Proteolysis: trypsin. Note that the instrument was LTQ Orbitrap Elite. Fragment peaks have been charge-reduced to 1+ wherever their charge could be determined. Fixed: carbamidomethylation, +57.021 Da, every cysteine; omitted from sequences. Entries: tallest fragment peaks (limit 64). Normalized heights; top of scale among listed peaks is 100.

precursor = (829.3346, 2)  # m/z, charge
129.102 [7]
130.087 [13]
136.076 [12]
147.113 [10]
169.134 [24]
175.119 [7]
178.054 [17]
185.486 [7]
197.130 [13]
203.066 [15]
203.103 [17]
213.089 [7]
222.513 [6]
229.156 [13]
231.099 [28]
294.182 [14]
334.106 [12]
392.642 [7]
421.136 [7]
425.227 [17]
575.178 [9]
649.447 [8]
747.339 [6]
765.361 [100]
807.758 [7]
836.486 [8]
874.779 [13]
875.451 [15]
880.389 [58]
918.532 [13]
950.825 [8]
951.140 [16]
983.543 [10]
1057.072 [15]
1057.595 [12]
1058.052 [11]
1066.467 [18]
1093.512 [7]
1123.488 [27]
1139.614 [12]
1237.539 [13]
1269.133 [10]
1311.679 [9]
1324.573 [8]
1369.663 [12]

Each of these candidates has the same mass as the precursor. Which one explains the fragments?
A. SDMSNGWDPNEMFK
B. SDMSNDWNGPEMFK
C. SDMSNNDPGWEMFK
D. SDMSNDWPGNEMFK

A; SDMSNGWDPNEMFK.

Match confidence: 0.99
Fragment assignments:
| m/z | ion |
|---|---|
| 147.113 | y1 |
| 294.182 | y2 |
| 425.227 | y3 |
| 765.361 | y6 |
| 880.389 | y7 |
| 1066.467 | y8 |
| 1123.488 | y9 |
| 1237.539 | y10 |
| 1324.573 | y11 |
| 203.066 | b2 |
| 334.106 | b3 |
| 421.136 | b4 |
| 129.102 | y1-18 |
| 130.087 | y1-17 |
| 575.178 | b6-17 |
| 213.089 | int(DP) |